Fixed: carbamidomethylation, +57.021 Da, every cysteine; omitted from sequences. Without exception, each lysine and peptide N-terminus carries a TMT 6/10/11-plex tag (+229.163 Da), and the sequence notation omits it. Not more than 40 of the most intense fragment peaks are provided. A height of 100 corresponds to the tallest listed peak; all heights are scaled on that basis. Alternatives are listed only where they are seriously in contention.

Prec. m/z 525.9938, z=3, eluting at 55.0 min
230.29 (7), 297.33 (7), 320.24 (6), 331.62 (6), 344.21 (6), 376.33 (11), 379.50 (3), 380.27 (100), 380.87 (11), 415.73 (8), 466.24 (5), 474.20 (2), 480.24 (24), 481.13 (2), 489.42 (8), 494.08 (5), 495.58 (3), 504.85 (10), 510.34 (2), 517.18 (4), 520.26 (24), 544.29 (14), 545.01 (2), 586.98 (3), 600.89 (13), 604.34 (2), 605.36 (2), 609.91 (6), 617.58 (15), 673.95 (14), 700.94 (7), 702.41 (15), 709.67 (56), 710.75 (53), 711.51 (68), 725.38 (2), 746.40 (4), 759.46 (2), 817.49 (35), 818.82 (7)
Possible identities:
  GKDAEQLK - 99%
PTMs: only the fixed ones; Molecular formula: C61[13C]12H125N14[15N]3O20; Bond coverage: 5 of 7; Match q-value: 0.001; Source protein: Topoisomerase I C-terminal domain-containing protein (PAPYR_2205, A0ABQ8UPT7); Residues: 251-258; Species: Paratrimastix pyriformis; Neutral mass: 1574.960 Da
Labelled peaks:
ion	m/z
y1	376.33
b3^2	380.27
b4^2	415.73
b5^2	480.24
y2	489.42
p-H2O^3	520.26
b6^2	544.29
b7^2	600.89
y3	617.58
y4	746.40
b3	759.46
y5	817.49

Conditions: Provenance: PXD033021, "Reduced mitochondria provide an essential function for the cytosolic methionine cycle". The sample under study is from Paratrimastix pyriformis. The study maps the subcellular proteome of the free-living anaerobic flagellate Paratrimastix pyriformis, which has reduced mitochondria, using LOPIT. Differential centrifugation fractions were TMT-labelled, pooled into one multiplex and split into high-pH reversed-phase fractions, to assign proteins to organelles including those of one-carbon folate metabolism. Conditions of this sample: material: cells; tmt channels: differential centrifugation subcellular fractions (LOPIT). Proteolytic enzyme: trypsin. Recorded with CID fragmentation (instrument: Orbitrap Fusion). Low-resolution MS/MS; allow 0.5 m/z on fragment masses.